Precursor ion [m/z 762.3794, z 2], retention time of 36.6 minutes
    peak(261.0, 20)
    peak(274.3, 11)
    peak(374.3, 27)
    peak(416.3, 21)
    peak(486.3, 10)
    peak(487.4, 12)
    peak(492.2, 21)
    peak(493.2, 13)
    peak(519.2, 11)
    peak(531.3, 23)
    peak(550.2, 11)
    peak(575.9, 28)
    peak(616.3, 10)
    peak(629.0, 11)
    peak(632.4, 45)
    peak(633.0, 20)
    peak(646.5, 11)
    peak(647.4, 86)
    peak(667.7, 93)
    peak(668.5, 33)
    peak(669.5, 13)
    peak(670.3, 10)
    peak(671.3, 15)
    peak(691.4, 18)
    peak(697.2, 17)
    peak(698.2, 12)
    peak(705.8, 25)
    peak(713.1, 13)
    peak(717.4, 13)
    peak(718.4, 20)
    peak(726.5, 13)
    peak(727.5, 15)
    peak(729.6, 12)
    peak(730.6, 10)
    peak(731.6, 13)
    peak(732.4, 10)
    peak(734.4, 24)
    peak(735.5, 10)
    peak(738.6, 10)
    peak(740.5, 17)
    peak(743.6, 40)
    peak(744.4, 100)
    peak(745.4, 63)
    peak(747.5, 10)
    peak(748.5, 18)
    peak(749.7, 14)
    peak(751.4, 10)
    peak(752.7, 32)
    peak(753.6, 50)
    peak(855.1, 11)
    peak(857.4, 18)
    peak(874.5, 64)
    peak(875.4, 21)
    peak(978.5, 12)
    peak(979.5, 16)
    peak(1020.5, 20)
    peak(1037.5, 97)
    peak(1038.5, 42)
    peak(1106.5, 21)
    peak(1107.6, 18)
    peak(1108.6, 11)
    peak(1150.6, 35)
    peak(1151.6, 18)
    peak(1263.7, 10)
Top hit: MEILYNNDDLKR
ID confidence: 0.99
Close rivals: none in contention
Chemical formula: C65H106N18O22S
Theoretical neutral mass: 1522.7450 Da
Intensity explained: 35%
Backbone bonds with an ion: 7 of 11
Species: Chlamydomonas reinhardtii
Neutral mass: 1522.744 Da
Stretches of unproven order: N6-D8, L10-R12
Assigned peaks: 261.0: b2, 374.3: b3, 416.3: y3, 487.4: b4, 531.3: y4, 575.9: y9^2, 632.4: y10^2 or b5-18, 697.2: y11^2, 753.6: p-18^2, 857.4: y7-17, 874.5: y7, 875.4: y7 13C, 1037.5: y8, 1038.5: y8 13C, 1150.6: y9, 1151.6: y9 13C, 1263.7: y10

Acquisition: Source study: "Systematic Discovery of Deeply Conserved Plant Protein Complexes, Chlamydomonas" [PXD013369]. The biological material was derived from Chlamydomonas reinhardtii. The sample: run type: fraction series; material: whole cells; fraction: 50. Proteolysis: trypsin. Fragmentation | CID. Fragments were measured at unit resolution, so match them within 0.5 m/z.